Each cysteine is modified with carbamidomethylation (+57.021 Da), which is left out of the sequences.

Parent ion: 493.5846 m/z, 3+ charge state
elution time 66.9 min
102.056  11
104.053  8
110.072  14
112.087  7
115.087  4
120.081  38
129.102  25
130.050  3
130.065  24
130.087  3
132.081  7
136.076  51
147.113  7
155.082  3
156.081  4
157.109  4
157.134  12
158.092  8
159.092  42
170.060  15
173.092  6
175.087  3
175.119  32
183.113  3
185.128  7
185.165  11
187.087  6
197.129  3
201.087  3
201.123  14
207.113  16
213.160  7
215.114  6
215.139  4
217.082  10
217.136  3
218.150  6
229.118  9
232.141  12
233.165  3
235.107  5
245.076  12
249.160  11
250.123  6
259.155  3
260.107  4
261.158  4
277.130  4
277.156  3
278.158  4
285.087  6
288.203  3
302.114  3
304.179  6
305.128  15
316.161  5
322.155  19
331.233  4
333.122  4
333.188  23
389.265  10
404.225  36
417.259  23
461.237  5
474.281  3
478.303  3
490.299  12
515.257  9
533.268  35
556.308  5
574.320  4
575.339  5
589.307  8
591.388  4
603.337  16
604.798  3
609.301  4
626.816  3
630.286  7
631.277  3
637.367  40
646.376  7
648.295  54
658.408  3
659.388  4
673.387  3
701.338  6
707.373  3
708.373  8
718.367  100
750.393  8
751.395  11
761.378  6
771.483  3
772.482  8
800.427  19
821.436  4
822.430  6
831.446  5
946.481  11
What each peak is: 175.119 = y1 +R; 232.141 = y2 +G; 333.188 = y3 +T; 404.225 = y4 +A; 533.268 = y5 +E; 648.295 = y6 +D; 761.378 = y7 +I; 304.179 = b2 +RF; 417.259 = b3 +L; 603.337 = b4 +W; 718.367 = b5 +D; 831.446 = b6 +I; 946.481 = b7 +D; 157.109 = y1-H2O; 158.092 = y1-NH3; 215.114 = y2-NH3; 316.161 = y3-NH3; 515.257 = y5-H2O; 630.286 = y6-H2O; 701.338 = b5-NH3; 389.265 = a3; 155.082 = int AT-H2O; 173.092 = int AT; 201.087 = int EA; 201.123 = int DI-CO; 217.082 = int DE-CO; 229.118 = int DI; 233.165 = int FL-CO; 245.076 = int DE; 261.158 = int FL; 302.114 = int WD; 102.056 = Imm-E; 112.087 = Imm-R-NH3; 120.081 = Imm-F; 159.092 = Imm-W
First choice: RFLWDIDEATGR
P(correct): 99%
Chemical formula: C66H99N19O20
Calculated monoisotopic mass: 1477.7314 Da
Explained intensity: 52%
Species: Myxococcus xanthus
Order not shown by the fragments: R1-F2

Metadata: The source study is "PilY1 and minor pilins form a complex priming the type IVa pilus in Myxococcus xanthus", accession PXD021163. The analysed material came from Myxococcus xanthus DK 1622. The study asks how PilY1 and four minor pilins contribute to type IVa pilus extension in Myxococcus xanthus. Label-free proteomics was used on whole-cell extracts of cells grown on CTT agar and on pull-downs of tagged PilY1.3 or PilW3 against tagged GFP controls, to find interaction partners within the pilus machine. Sample details: strain: DK1622 derivative. Enzyme: trypsin. Note that the instrument was Q Exactive.